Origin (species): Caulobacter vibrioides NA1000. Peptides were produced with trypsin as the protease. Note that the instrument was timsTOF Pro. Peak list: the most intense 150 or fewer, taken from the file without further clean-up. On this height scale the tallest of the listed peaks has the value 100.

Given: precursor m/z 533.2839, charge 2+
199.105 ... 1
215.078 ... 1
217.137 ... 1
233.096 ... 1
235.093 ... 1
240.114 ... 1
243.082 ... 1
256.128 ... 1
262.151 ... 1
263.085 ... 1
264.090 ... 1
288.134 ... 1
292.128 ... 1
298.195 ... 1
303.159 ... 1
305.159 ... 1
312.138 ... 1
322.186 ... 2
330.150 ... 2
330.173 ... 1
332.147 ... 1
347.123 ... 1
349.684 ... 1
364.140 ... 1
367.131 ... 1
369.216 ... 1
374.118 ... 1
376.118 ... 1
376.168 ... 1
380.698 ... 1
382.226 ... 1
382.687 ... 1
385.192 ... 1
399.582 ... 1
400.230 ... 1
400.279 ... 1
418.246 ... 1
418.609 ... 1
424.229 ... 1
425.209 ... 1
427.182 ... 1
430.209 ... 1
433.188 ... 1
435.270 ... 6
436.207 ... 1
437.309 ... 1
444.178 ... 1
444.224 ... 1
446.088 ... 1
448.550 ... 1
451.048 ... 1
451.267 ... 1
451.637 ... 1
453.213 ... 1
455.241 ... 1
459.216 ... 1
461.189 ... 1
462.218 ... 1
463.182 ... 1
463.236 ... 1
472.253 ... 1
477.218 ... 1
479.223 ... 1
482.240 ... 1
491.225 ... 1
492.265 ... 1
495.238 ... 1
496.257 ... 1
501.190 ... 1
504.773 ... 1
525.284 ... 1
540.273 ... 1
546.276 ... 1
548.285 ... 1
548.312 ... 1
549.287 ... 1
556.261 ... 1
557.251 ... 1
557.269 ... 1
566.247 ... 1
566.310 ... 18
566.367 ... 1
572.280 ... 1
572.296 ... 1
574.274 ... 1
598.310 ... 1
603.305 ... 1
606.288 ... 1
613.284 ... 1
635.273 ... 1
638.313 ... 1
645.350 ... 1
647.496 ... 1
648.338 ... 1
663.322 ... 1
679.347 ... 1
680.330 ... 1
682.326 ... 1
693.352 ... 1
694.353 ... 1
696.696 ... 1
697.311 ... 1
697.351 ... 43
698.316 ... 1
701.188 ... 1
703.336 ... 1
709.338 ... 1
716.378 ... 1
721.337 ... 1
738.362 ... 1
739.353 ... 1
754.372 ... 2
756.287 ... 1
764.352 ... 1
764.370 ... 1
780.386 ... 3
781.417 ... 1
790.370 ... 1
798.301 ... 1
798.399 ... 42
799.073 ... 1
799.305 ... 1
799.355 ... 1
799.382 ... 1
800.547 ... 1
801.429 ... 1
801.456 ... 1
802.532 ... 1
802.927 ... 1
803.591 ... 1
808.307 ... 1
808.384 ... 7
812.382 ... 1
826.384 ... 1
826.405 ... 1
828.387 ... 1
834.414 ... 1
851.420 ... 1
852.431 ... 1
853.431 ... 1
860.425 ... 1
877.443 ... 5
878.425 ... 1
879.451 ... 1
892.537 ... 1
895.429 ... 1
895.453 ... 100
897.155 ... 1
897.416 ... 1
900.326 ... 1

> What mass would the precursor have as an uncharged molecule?
Evaluating 2 × (m/z − 1.00728) gives 1064.553 Da.

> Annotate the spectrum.
322.19 -> y2 +FR, 435.27 -> y3 +L, 566.31 -> y4 +M, 697.35 -> y5 +M, 798.40 -> y6 +T, 895.45 -> y7 +P, 504.77 -> y8 2+ +I, 369.22 -> b4, 305.16 -> y2-NH3, 418.25 -> y3-NH3, 680.33 -> y5-NH3, 780.39 -> y6-H2O, 877.44 -> y7-H2O, 878.43 -> y7-NH3, 496.26 -> y8-NH3 2+, 482.24 -> b5-H2O, 613.28 -> b6-H2O, 233.10 -> internal TM, 235.09 -> internal MM-CO, 263.09 -> internal MM, 312.14 -> internal PTM-H2O, 330.15 -> internal PTM, 461.19 -> internal PTMM, 477.22 -> internal TMML, 574.27 -> internal PTMML, 721.34 -> internal PTMMLF

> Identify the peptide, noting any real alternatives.
GIPTMMLFR, probability 99%

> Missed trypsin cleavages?
It has none.

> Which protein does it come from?
Thioredoxin (CCNA_03653, A0A0H3CDN9), residues 73 to 81.